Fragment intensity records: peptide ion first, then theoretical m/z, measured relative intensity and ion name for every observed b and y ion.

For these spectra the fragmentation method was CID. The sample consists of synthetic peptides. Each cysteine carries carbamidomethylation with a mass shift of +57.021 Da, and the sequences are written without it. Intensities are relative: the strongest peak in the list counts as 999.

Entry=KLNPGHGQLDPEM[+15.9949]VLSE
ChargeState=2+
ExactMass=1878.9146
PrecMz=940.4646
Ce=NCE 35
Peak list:
356.229 (30) [b3]
473.267 (50) [b9^2]
510.303 (10) [b5]
594.280 (20) [y5]
643.828 (20) [b12^2]
647.362 (80) [b6]
685.816 (30) [y12^2]
704.384 (40) [b7]
714.327 (10) [y13^2]
717.346 (120) [b13^2]
766.880 (470) [b14^2]
819.875 (50) [y15^2]
820.376 (569) [y7]
823.422 (849) [b15^2]
832.442 (60) [b8]
866.938 (480) [b16^2]
876.417 (30) [y16^2]
945.526 (40) [b9]
1048.487 (20) [y9]
1060.553 (999) [b10]
1233.567 (60) [y11]
1286.649 (60) [b12]
1370.626 (20) [y12]
1433.684 (30) [b13]
1524.700 (110) [y14]
1532.753 (10) [b14]

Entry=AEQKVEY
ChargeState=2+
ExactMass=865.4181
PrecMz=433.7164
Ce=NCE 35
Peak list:
182.081 (420) [y1]
201.087 (450) [b2]
229.124 (20) [b4^2]
311.124 (70) [y2]
329.146 (100) [b3]
333.676 (90) [y5^2]
343.179 (70) [b6^2]
398.198 (130) [y6^2]
410.192 (70) [y3]
457.241 (40) [b4]
538.287 (180) [y4]
556.309 (140) [b5]
666.346 (999) [y5]
685.352 (899) [b6]
795.388 (10) [y6]

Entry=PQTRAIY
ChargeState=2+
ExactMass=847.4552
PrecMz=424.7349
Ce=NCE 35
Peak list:
182.081 (510) [y1]
226.119 (391) [b2]
242.137 (43) [b4^2]
261.655 (727) [y4^2]
277.656 (239) [b5^2]
295.165 (54) [y2]
312.179 (65) [y5^2]
327.166 (65) [b3]
334.198 (999) [b6^2]
366.202 (65) [y3]
376.208 (22) [y6^2]
483.267 (43) [b4]
522.303 (87) [y4]
554.305 (228) [b5]
623.351 (966) [y5]
667.389 (652) [b6]
751.410 (293) [y6]

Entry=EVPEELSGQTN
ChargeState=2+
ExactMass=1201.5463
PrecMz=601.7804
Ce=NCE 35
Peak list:
229.118 (90) [b2]
234.108 (60) [y2]
326.171 (30) [b3]
419.188 (150) [y4]
455.214 (100) [b4]
506.221 (729) [y5]
584.256 (999) [b5]
619.305 (170) [y6]
697.340 (659) [b6]
748.347 (100) [y7]
784.372 (170) [b7]
841.394 (30) [b8]
877.390 (10) [y8]
969.452 (110) [b9]
974.443 (60) [y9]
1070.500 (190) [b10]
1073.511 (40) [y10]

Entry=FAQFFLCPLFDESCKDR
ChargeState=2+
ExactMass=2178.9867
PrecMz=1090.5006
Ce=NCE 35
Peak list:
347.171 (50) [b3]
641.308 (100) [b5]
665.304 (100) [y5]
754.392 (100) [b6]
770.350 (100) [y12^2]
794.346 (250) [y6]
843.884 (150) [y13^2]
909.373 (200) [y7]
914.423 (150) [b7]
917.419 (150) [y14^2]
945.931 (649) [b15^2]
981.448 (100) [y15^2]
1016.966 (100) [y16^2]
1056.442 (200) [y8]
1169.526 (100) [y9]
1266.578 (999) [y10]
1386.655 (50) [b11]
1426.609 (649) [y11]
1539.693 (350) [y12]
1686.761 (150) [y13]

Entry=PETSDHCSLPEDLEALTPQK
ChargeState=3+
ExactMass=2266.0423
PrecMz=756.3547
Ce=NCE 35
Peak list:
227.103 (50) [b2]
275.171 (20) [y2]
293.682 (10) [y5^2]
328.150 (40) [b3]
334.138 (20) [b6^2]
372.224 (370) [y3]
414.153 (30) [b7^2]
457.669 (60) [b8^2]
473.272 (909) [y4]
514.211 (130) [b9^2]
530.209 (60) [b5]
562.737 (20) [b10^2]
572.298 (20) [y10^2]
586.356 (220) [y5]
620.825 (769) [y11^2]
627.259 (130) [b11^2]
657.393 (390) [y6]
667.268 (110) [b6]
677.367 (80) [y12^2]
684.772 (420) [b12^2]
720.883 (60) [y13^2]
741.314 (280) [b13^2]
786.436 (410) [y7]
800.898 (30) [y14^2]
805.836 (330) [b14^2]
827.299 (70) [b7]
841.354 (619) [b15^2]
869.427 (60) [y15^2]
897.896 (999) [b16^2]
899.520 (509) [y8]
914.331 (60) [b8]
926.941 (70) [y16^2]
948.420 (410) [b17^2]
970.457 (30) [y17^2]
996.946 (20) [b18^2]
1014.547 (150) [y9]
1020.981 (180) [y18^2]
1027.415 (629) [b9]
1060.976 (130) [b19^2]
1085.502 (70) [y19^2]
1143.589 (40) [y10]
1240.642 (280) [y11]
1253.510 (40) [b11]
1368.537 (20) [b12]

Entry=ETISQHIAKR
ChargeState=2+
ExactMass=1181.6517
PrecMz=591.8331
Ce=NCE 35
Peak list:
175.119 (24) [y1]
303.214 (24) [y2]
374.251 (83) [y3]
420.246 (71) [y7^2]
476.788 (95) [y8^2]
487.335 (71) [y4]
504.777 (12) [b9^2]
527.312 (131) [y9^2]
559.272 (999) [b5]
624.394 (119) [y5]
696.331 (24) [b6]
752.453 (48) [y6]
809.415 (24) [b7]
839.485 (59) [y7]
952.569 (24) [y8]
1008.547 (36) [b9]

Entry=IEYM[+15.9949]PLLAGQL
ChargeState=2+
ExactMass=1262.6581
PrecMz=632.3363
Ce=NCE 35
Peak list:
243.134 (60) [b2]
260.160 (60) [y2]
317.182 (90) [y3]
388.219 (549) [y4]
406.197 (50) [b3]
501.303 (629) [y5]
553.233 (470) [b4]
614.387 (709) [y6]
711.440 (470) [y7]
763.370 (220) [b6]
858.475 (30) [y8]
876.454 (999) [b7]
947.491 (300) [b8]
1004.512 (60) [b9]
1021.539 (40) [y9]
1132.571 (50) [b10]

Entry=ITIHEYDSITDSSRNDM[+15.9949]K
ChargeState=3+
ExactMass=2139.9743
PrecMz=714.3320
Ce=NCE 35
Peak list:
215.139 (20) [b2]
294.148 (200) [y2]
328.223 (20) [b3]
340.163 (10) [y5^2]
383.679 (10) [y6^2]
409.175 (20) [y3]
427.195 (100) [y7^2]
436.711 (30) [b7^2]
465.282 (60) [b4]
480.227 (20) [b8^2]
484.709 (30) [y8^2]
523.218 (60) [y4]
535.233 (50) [y9^2]
536.769 (20) [b9^2]
587.293 (10) [b10^2]
591.775 (30) [y10^2]
594.325 (80) [b5]
635.291 (210) [y11^2]
644.806 (20) [b11^2]
679.319 (70) [y5]
688.322 (60) [b12^2]
692.804 (60) [y12^2]
731.838 (30) [b13^2]
757.388 (20) [b6]
766.351 (20) [y6]
774.336 (220) [y13^2]
809.889 (20) [b14^2]
838.857 (450) [y14^2]
853.383 (60) [y7]
866.910 (40) [b15^2]
872.415 (100) [b7]
907.386 (599) [y15^2]
924.424 (999) [b16^2]
959.447 (130) [b8]
963.929 (290) [y16^2]
968.410 (50) [y8]
997.942 (70) [b17^2]
1014.452 (60) [y17^2]
1069.458 (30) [y9]
1072.531 (30) [b9]
1173.579 (10) [b10]
1269.574 (30) [y11]
1288.606 (40) [b11]
1384.601 (10) [y12]

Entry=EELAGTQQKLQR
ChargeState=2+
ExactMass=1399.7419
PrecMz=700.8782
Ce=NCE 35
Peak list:
259.092 (100) [b2]
303.178 (120) [y2]
372.177 (70) [b3]
416.262 (270) [y3]
443.214 (40) [b4]
451.264 (40) [y7^2]
479.775 (200) [y8^2]
500.235 (10) [b5]
515.294 (470) [y9^2]
544.357 (220) [y4]
549.793 (10) [b10^2]
571.836 (999) [y10^2]
601.283 (90) [b6]
613.822 (10) [b11^2]
636.357 (270) [y11^2]
672.415 (320) [y5]
729.341 (30) [b7]
800.474 (280) [y6]
857.400 (40) [b8]
901.521 (200) [y7]
958.543 (769) [y8]
985.495 (40) [b9]
1029.580 (330) [y9]
1098.579 (100) [b10]
1142.664 (70) [y10]
1226.638 (120) [b11]
1271.707 (80) [y11]

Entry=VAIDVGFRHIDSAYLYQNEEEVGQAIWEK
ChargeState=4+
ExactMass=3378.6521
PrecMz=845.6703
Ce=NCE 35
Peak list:
399.224 (20) [b4]
408.556 (30) [b11^3]
462.235 (310) [y3]
465.756 (40) [y8^2]
553.295 (10) [b15^3]
554.817 (20) [b10^2]
555.314 (20) [b6]
575.319 (180) [y4]
594.798 (20) [y10^2]
612.330 (50) [b11^2]
646.356 (90) [y5]
655.846 (30) [b12^2]
659.320 (30) [y11^2]
688.350 (60) [b18^3]
691.365 (60) [b13^2]
702.382 (20) [b7]
716.341 (70) [y12^2]
731.364 (240) [b19^3]
772.896 (170) [b14^2]
774.414 (200) [y6]
780.370 (90) [y13^2]
817.392 (190) [b21^3]
829.438 (200) [b15^2]
831.436 (500) [y7]
850.415 (20) [b22^3]
858.483 (10) [b8]
869.422 (50) [b23^3]
893.433 (20) [y22^3]
910.970 (220) [b16^2]
912.108 (240) [b24^3]
918.444 (20) [y15^2]
930.504 (280) [y8]
935.787 (999) [b25^3]
942.456 (20) [y23^3]
961.463 (30) [y24^3]
973.482 (569) [b26^3]
974.999 (310) [b17^2]
994.486 (20) [y25^3]
999.976 (50) [y16^2]
1032.021 (130) [b18^2]
1032.828 (150) [y26^3]
1035.494 (170) [y17^2]
1059.547 (70) [y9]
1070.523 (20) [y27^3]
1079.010 (200) [y18^2]
1094.202 (20) [y28^3]
1096.542 (130) [b19^2]
1108.626 (30) [b10]
1136.524 (30) [y19^2]
1161.063 (80) [b20^2]
1188.589 (70) [y10]
1225.585 (260) [b21^2]
1275.119 (40) [b22^2]
1303.630 (20) [b23^2]
1317.632 (20) [y11]
1403.178 (160) [b25^2]
1459.720 (30) [b26^2]
1544.786 (10) [b14]

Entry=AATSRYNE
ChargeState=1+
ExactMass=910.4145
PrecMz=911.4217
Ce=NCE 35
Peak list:
331.161 (30) [b4]
425.167 (30) [y3]
487.262 (490) [b5]
581.268 (130) [y4]
650.326 (180) [b6]
668.300 (250) [y5]
764.369 (999) [b7]
769.348 (170) [y6]
840.385 (70) [y7]

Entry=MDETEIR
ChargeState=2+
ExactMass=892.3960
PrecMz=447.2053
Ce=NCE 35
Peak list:
175.119 (90) [y1]
247.075 (500) [b2]
288.203 (270) [y2]
376.117 (190) [b3]
417.246 (220) [y3]
477.165 (60) [b4]
518.293 (450) [y4]
606.208 (90) [b5]
647.336 (999) [y5]
719.292 (40) [b6]
762.363 (829) [y6]

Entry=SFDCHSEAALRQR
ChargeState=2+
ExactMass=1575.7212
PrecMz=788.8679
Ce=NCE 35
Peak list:
303.178 (20) [y2]
367.632 (10) [b6^2]
465.759 (10) [y8^2]
534.289 (40) [y9^2]
614.304 (999) [y10^2]
643.400 (30) [y5]
647.224 (40) [b5]
671.818 (80) [y11^2]
701.812 (20) [b12^2]
714.437 (140) [y6]
734.256 (60) [b6]
745.352 (20) [y12^2]
843.480 (20) [y7]
863.299 (50) [b7]
930.512 (30) [y8]
934.336 (20) [b8]
1005.373 (30) [b9]
1118.457 (20) [b10]
1274.558 (30) [b11]
1402.617 (40) [b12]